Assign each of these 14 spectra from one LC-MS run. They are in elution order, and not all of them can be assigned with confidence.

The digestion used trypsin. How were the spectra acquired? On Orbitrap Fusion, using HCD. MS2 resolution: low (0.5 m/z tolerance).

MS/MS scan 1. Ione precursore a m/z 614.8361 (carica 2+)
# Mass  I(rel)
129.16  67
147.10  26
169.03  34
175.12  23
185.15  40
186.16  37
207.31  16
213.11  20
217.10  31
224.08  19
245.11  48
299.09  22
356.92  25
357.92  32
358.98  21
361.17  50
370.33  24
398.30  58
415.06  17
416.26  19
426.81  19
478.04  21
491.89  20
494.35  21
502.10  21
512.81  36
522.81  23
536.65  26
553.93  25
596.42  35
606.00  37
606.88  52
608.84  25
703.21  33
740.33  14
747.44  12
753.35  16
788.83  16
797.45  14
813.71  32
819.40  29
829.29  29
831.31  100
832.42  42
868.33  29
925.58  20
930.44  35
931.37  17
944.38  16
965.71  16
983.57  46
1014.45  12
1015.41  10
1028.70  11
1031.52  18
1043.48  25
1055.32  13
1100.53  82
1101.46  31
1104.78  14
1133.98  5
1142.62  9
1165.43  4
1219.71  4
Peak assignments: 175.12 -> y1; 361.17 -> y3; 703.21 -> y6; 831.31 -> y7; 416.26 -> y7^2+; 930.44 -> y8; 1043.48 -> y9; 1100.53 -> y10; 299.09 -> b3; 398.30 -> b4; 753.35 -> b7; 868.33 -> b8; 925.58 -> b9; 169.03 -> b2-NH3; 370.33 -> a4; 606.00 -> prec-H2O^2+; 832.42 -> y7 isotope; 931.37 -> y8 isotope; 1101.46 -> y10 isotope
Peptide: KGLVQINN(deam)GER [98%]

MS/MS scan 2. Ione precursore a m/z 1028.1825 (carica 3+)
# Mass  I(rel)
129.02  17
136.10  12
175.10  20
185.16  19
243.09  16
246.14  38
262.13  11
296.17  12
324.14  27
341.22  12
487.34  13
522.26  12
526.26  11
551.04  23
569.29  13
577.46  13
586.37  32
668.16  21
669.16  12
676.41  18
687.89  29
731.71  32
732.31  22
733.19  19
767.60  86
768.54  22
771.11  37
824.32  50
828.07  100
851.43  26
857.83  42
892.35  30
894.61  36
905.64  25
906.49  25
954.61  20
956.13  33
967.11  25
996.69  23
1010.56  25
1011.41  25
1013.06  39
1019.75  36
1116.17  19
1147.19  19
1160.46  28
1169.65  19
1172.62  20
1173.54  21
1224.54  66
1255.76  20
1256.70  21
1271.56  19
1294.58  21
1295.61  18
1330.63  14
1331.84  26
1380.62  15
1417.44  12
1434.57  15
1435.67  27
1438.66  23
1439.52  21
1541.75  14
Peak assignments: 1172.62 -> y10; 1271.56 -> y11; 1434.57 -> y12; 1019.75 -> y18^2+; 892.35 -> y24^3+; 676.41 -> b6; 522.26 -> b9^2+; 551.04 -> b10^2+; 586.37 -> b11^2+; 668.16 -> b12^2+; 731.71 -> b13^2+; 767.60 -> b14^2+; 824.32 -> b15^2+; 905.64 -> b16^2+; 129.02 -> y1-H2O; 1010.56 -> y18-H2O^2+; 136.10 -> Y immonium
Peptide: HRIVGIHTEGAYQAIYVDTPGLHM(ox)EEK at M+2 [80%]

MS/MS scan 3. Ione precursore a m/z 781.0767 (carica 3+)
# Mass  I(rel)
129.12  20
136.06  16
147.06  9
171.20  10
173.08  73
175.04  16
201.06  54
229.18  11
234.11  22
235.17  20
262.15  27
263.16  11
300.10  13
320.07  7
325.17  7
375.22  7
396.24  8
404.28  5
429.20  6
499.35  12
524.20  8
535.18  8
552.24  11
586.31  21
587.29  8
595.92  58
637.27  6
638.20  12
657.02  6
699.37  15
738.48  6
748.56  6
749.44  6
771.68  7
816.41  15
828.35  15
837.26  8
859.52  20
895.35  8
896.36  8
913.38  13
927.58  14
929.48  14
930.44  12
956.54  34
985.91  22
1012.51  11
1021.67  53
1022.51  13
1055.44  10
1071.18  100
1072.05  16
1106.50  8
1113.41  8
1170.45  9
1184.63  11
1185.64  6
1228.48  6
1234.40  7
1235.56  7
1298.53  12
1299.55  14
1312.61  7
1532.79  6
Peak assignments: 175.04 -> y1; 499.35 -> y4; 586.31 -> y5; 699.37 -> y6; 828.35 -> y7; 956.54 -> y8; 1055.44 -> y9; 1184.63 -> y10; 1312.61 -> y11; 657.02 -> y11^2+; 738.48 -> y12^2+; 1532.79 -> y13; 859.52 -> y15^2+; 985.91 -> y18^2+; 1021.67 -> y19^2+; 1071.18 -> y20^2+; 201.06 -> b2; 300.10 -> b3; 748.56 -> b15-H2O^2+; 173.08 -> a2; 913.38 -> b18-NH3^2+ or b18-H2O^2+; 1012.51 -> y19-H2O^2+ or b11-NH3; 136.06 -> Y immonium; 587.29 -> y5 isotope; 1185.64 -> y10 isotope
Peptide: TVVAD(-h2o)GVGQGYKEVQEISPNLR [85%]

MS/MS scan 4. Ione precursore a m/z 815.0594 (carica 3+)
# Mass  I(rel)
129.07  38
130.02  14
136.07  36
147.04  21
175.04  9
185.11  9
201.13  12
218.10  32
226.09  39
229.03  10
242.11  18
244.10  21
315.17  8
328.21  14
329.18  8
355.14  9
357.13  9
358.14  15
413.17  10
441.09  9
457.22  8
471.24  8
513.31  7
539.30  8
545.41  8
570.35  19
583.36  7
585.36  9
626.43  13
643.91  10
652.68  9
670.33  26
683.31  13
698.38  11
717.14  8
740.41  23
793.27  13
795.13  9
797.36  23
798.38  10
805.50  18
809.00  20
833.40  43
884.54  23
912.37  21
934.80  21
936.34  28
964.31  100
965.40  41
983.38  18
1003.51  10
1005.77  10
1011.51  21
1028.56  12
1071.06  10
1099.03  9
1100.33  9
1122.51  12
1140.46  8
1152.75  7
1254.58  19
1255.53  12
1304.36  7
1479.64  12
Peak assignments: 147.04 -> y1; 218.10 -> y2; 797.36 -> y7; 912.37 -> y8; 1011.51 -> y9; 570.35 -> y10^2+; 1254.58 -> y11; 1479.64 -> y13; 740.41 -> y13^2+; 1003.51 -> y17^2+; 242.11 -> b2; 539.30 -> b5; 670.33 -> b6; 833.40 -> b7; 964.31 -> b8; 652.68 -> b11^2+; 717.14 -> b12^2+; 129.07 -> y1-H2O; 201.13 -> y2-NH3; 1122.51 -> y10-NH3; 643.91 -> b11-H2O^2+; 983.38 -> b17-H2O^2+; 809.00 -> prec-H2O^3+; 136.07 -> Y immonium; 798.38 -> y7 isotope; 965.40 -> b8 isotope; 1255.53 -> y11 isotope
Peptide: (fo)-GRPVTMYMPKDQVDSYSLEAK [65%]

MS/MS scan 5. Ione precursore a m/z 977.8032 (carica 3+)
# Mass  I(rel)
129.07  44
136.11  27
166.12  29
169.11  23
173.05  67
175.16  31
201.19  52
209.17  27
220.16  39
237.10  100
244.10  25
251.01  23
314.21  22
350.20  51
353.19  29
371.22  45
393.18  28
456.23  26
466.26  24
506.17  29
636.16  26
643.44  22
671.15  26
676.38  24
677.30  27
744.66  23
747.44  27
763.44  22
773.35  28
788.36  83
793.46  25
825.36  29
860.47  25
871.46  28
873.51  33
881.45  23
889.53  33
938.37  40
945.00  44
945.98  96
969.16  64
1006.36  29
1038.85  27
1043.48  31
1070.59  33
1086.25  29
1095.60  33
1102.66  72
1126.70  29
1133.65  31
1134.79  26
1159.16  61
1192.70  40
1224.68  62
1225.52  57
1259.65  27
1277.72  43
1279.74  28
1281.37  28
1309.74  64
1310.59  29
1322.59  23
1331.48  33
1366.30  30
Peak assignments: 763.44 -> y6; 1322.59 -> y11; 1102.66 -> y19^2+; 1159.16 -> y20^2+; 773.35 -> y20^3+; 1224.68 -> y21^2+; 1281.37 -> y22^2+; 1309.74 -> y23^2+; 1366.30 -> y24^2+; 201.19 -> b2; 314.21 -> b3; 371.22 -> b4; 1133.65 -> b21^2+; 129.07 -> y1-H2O; 353.19 -> b4-H2O; 466.26 -> b5-H2O; 860.47 -> b16-H2O^2+; 173.05 -> a2; 873.51 -> y23^3+ or y7-H2O
Peptide: SIIGLMIESNIHEGN(deam)QSSEQPRSEM(ox)K [65%] or SIIGLMIESN(deam)IHEGNQSSEQPRSEM(ox)K [15%]
Localization is not certain.

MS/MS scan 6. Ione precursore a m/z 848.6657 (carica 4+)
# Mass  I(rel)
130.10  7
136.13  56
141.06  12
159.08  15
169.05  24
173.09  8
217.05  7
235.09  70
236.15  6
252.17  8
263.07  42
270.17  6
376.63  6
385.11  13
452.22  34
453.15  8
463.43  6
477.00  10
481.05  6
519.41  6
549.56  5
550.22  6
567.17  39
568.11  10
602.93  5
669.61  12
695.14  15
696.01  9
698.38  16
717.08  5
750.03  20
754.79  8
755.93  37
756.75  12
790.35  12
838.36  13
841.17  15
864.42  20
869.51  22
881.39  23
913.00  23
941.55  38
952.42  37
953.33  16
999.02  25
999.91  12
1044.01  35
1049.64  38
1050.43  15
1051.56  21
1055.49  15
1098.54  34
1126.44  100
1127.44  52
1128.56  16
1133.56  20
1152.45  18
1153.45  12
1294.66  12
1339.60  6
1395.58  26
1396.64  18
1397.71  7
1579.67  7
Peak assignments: 452.22 -> y3; 567.17 -> y4; 695.14 -> y5; 881.39 -> y6; 952.42 -> y7; 1051.56 -> y8; 1152.45 -> y9; 754.79 -> y12^2+; 1579.67 -> y13; 790.35 -> y13^2+; 869.51 -> y15^2+; 913.00 -> y16^2+; 941.55 -> y17^2+; 1049.64 -> y19^2+; 1133.56 -> y21^2+; 1044.01 -> y29^3+; 263.07 -> b2; 1055.49 -> b9; 1126.44 -> b10; 1294.66 -> b12; 550.22 -> y4-NH3; 864.42 -> y6-NH3; 235.09 -> a2; 1098.54 -> a10; 698.38 -> b13^2+ or y11^2+; 755.93 -> b14^2+ or y21^3+; 841.17 -> y14^2+ or y24-H2O^3+; 999.02 -> y18^2+ or b20^2+; 1395.58 -> y11 or b13; 136.13 -> Y immonium; 159.08 -> W immonium; 453.15 -> y3 isotope; 568.11 -> y4 isotope; 953.33 -> y7 isotope; 1127.44 -> b10 isotope; 1153.45 -> y9 isotope
Peptide: YVLTGRYDSAPATDGSGTALGWTVAWKN(deam)NYR [80%] or YVLTGRYDSAPATDGSGTALGWTVAWKNN(deam)YR [10%]
Localization is not certain.

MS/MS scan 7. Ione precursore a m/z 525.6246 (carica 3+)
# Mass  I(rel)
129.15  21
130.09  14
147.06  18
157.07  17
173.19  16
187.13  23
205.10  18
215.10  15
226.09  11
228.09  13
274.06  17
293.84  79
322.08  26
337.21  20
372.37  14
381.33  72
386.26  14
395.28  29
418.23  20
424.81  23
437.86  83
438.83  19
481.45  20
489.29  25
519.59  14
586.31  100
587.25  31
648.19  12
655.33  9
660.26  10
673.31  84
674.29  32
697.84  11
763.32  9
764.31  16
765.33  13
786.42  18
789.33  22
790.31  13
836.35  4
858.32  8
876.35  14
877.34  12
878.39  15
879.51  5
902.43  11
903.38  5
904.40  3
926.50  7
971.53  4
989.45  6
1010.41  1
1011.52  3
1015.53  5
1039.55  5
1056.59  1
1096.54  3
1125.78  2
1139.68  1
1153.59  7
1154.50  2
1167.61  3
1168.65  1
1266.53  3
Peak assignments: 147.06 -> y1; 418.23 -> y4; 489.29 -> y5; 586.31 -> y6; 293.84 -> y6^2+; 673.31 -> y7; 337.21 -> y7^2+; 786.42 -> y8; 322.08 -> b2; 226.09 -> b3^2+; 274.06 -> b4^2+; 789.33 -> b6; 395.28 -> b6^2+; 902.43 -> b7; 989.45 -> b8; 129.15 -> y1-H2O; 655.33 -> y7-H2O; 1011.52 -> y10-NH3; 971.53 -> b8-H2O; 519.59 -> prec-H2O^3+; 587.25 -> y6 isotope; 674.29 -> y7 isotope; 790.31 -> b6 isotope; 903.38 -> b7 isotope
Peptide: (carb)-MFKPELLSPAGTLK [65%] or MFK(carb)PELLSPAGTLK [10%]
Localization is not certain.

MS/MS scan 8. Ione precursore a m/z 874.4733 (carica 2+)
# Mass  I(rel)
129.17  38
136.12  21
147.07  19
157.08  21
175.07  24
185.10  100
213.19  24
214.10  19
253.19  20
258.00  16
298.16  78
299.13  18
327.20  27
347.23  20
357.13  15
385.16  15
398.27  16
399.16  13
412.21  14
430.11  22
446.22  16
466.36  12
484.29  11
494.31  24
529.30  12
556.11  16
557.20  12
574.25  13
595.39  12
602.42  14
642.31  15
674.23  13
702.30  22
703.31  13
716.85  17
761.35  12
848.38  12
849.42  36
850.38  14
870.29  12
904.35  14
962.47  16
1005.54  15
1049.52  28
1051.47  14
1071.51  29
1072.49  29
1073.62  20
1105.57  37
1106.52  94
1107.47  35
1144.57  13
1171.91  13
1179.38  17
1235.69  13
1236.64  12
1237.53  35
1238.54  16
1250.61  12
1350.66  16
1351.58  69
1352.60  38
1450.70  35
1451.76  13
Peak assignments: 147.07 -> y1; 347.23 -> y3; 446.22 -> y4; 574.25 -> y5; 702.30 -> y6; 849.42 -> y7; 962.47 -> y8; 1049.52 -> y9; 1106.52 -> y10; 1237.53 -> y11; 1351.58 -> y12; 1450.70 -> y13; 185.10 -> b2; 298.16 -> b3; 642.31 -> b6; 129.17 -> y1-H2O; 494.31 -> b5-NH3; 157.08 -> a2; 703.31 -> y6 isotope; 850.38 -> y7 isotope; 1107.47 -> y10 isotope; 1238.54 -> y11 isotope; 1352.60 -> y12 isotope; 1451.76 -> y13 isotope
Peptide: IAIVNMGSLFQQVAQ(deam)K [98%]

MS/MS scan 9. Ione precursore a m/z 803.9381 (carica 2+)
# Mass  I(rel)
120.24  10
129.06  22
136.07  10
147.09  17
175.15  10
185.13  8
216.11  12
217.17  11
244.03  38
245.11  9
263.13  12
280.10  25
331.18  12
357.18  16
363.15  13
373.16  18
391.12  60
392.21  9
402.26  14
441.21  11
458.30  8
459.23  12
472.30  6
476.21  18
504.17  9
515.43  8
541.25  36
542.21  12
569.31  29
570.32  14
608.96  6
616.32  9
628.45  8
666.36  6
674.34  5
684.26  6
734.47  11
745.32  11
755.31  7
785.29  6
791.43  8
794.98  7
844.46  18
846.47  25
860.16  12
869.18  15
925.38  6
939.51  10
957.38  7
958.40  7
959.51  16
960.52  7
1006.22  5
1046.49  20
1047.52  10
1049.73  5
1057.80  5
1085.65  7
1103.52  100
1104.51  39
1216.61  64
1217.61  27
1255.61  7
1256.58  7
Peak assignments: 147.09 -> y1; 331.18 -> y3; 402.26 -> y4; 515.43 -> y5; 616.32 -> y6; 745.32 -> y7; 846.47 -> y8; 959.51 -> y9; 1046.49 -> y10; 1103.52 -> y11; 1216.61 -> y12; 608.96 -> y12^2+; 263.13 -> b2; 391.12 -> b3; 504.17 -> b4; 129.06 -> y1-H2O; 1085.65 -> y11-H2O; 373.16 -> b3-H2O; 844.46 -> b8-H2O; 363.15 -> a3; 476.21 -> a4; 794.98 -> prec-H2O^2+; 392.21 -> b3 isotope; 960.52 -> y9 isotope; 1047.52 -> y10 isotope; 1104.51 -> y11 isotope; 1217.61 -> y12 isotope
Peptide: FN(deam)QIGSLTETLAAIK [98%]

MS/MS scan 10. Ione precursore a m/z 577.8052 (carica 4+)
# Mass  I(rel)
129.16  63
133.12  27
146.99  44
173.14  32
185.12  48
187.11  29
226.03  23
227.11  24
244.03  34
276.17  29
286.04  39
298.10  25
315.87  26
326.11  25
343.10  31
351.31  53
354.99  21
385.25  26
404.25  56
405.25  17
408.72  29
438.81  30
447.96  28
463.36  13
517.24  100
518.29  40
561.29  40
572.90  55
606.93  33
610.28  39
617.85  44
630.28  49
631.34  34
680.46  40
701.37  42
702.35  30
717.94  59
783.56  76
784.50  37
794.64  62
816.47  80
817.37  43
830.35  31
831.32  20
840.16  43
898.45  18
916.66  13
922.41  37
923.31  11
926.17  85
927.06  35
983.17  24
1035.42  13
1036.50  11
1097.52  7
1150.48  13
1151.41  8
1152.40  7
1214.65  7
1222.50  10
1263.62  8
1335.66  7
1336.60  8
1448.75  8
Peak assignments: 146.99 -> y1; 276.17 -> y2; 404.25 -> y3; 517.24 -> y4; 630.28 -> y5; 315.87 -> y5^2+; 701.37 -> y6; 351.31 -> y6^2+; 816.47 -> y7; 408.72 -> y7^2+; 840.16 -> y14^2+; 926.17 -> y16^2+; 983.17 -> y17^2+; 244.03 -> b2; 343.10 -> b3; 226.03 -> b2-H2O; 227.11 -> b2-NH3; 326.11 -> b3-NH3; 898.45 -> y8-NH3 or y15^2+; 572.90 -> prec-H2O^4+; 405.25 -> y3 isotope; 518.29 -> y4 isotope; 817.37 -> y7 isotope
Peptide: QDVLGDLM(ox)SRNFVDAIIKEK at M+1 [65%] or QDVLGDLM(ox)SRN(deam)FVDAIIKEK [30%]
The extra dalton could be deamidation or an isotope peak.

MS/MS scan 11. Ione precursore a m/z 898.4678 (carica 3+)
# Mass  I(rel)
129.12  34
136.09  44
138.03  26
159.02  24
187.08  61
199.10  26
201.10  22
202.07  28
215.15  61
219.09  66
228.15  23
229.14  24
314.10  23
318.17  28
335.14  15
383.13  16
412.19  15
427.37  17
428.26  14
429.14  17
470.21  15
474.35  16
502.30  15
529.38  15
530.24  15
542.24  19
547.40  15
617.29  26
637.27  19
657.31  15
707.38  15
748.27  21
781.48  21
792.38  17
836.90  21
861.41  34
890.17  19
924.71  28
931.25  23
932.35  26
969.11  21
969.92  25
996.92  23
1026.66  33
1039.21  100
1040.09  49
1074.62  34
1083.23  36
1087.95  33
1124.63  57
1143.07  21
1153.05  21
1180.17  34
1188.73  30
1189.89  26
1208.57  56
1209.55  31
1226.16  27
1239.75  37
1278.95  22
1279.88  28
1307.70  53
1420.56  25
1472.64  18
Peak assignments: 617.29 -> y5; 748.27 -> y6; 861.41 -> y7; 1208.57 -> y10; 1307.70 -> y11; 474.35 -> y12^3+; 1124.63 -> y20^2+; 1188.73 -> y21^2+; 219.09 -> b2; 318.17 -> b3; 1074.62 -> b10; 637.27 -> b12^2+; 1039.21 -> b19^2+; 129.12 -> y1-H2O; 201.10 -> b2-H2O; 429.14 -> b4-NH3; 1209.55 -> y10 isotope
Peptide: AM(ox)VQGITQNN(deam)AQIVFEALMSNLRK [30%] or AM(ox)VQGITQN(deam)NAQIVFEALMSNLRK [25%] or AM(ox)VQGITQ(deam)NNAQIVFEALMSNLRK [20%] or AM(ox)VQGITQNNAQIVFEALMSNLRK at M+1 [10%]

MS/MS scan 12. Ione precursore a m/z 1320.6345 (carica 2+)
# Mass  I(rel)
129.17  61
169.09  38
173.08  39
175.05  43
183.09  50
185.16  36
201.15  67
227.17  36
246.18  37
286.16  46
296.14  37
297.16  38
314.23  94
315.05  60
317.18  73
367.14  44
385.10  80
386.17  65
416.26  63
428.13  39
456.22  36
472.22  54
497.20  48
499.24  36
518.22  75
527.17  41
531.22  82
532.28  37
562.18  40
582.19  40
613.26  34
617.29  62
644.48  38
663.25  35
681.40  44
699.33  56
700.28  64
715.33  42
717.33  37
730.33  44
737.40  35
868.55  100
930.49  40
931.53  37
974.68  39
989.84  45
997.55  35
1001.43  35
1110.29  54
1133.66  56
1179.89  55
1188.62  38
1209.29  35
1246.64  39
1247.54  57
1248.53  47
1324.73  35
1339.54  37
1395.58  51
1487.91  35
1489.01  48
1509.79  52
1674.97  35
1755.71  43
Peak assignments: 246.18 -> y2; 317.18 -> y3; 416.26 -> y4; 531.22 -> y5; 644.48 -> y6; 715.33 -> y7; 1133.66 -> y11; 1248.53 -> y12; 1395.58 -> y13; 1509.79 -> y14; 1755.71 -> y16; 201.15 -> b2; 314.23 -> b3; 385.10 -> b4; 472.22 -> b5; 699.33 -> b7; 183.09 -> b2-H2O; 296.14 -> b3-H2O; 367.14 -> b4-H2O; 173.08 -> a2; 286.16 -> a3; 532.28 -> y5 isotope
Peptide: SLIASQVWDMNFDSDTN(deam)AIDVAVK [95%]

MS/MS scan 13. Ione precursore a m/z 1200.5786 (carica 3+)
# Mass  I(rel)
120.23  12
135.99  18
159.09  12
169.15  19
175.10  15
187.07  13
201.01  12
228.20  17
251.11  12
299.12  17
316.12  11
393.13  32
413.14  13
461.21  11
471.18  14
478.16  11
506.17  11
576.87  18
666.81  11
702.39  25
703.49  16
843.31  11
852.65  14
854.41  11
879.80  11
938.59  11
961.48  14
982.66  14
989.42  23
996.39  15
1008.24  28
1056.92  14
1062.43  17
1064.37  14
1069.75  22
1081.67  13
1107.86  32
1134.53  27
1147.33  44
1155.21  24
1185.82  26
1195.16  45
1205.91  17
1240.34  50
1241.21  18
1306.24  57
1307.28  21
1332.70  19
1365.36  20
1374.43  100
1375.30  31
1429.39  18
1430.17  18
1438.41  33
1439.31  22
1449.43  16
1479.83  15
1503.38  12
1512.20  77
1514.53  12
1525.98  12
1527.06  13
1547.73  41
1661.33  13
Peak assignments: 175.10 -> y1; 702.39 -> y6; 1332.70 -> y11; 666.81 -> y11^2+; 1479.83 -> y12; 1147.33 -> y19^2+; 1240.34 -> y21^2+; 1306.24 -> y22^2+; 1374.43 -> y23^2+; 1438.41 -> y24^2+; 1512.20 -> y25^2+; 1547.73 -> y26^2+; 1661.33 -> y28^2+; 1107.86 -> y28^3+; 393.13 -> b3; 506.17 -> b4; 989.42 -> b8; 996.39 -> b17^2+; 1134.53 -> b19^2+; 1503.38 -> y25-H2O^2+; 251.11 -> a2; 961.48 -> y8-NH3 or a8
Peptide: FMNLAFQHMADTAERLN(deam)EFPEQFEPLFGLR [80%]

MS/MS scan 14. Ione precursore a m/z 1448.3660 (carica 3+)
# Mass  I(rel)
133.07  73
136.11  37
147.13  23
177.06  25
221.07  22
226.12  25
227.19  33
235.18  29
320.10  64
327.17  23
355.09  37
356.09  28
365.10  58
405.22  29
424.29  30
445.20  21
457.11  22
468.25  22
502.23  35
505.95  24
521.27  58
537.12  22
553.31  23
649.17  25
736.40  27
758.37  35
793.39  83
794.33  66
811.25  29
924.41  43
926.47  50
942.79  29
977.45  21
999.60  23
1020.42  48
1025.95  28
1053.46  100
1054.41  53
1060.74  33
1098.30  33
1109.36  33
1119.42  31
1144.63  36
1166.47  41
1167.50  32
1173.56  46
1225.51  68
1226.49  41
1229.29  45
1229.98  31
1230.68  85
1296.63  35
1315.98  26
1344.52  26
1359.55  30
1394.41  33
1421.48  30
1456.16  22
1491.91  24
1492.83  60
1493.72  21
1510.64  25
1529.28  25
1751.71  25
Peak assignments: 147.13 -> y1; 365.10 -> y3; 521.27 -> y5; 649.17 -> y6; 736.40 -> y7; 793.39 -> y8; 924.41 -> y9; 1053.46 -> y10; 1166.47 -> y11; 1751.71 -> y16; 1144.63 -> y21^2+; 320.10 -> b3; 1230.68 -> b11; 1359.55 -> b12; 1296.63 -> b23^2+; 502.23 -> b5-H2O; 235.18 -> a2; 405.22 -> a4; 136.11 -> Y immonium; 1054.41 -> y10 isotope; 1167.50 -> y11 isotope
Peptide: VYGLSLSEFFSEPEKPDEPQVVINQDDLIEMGSQGVSMK at M+1 [85%]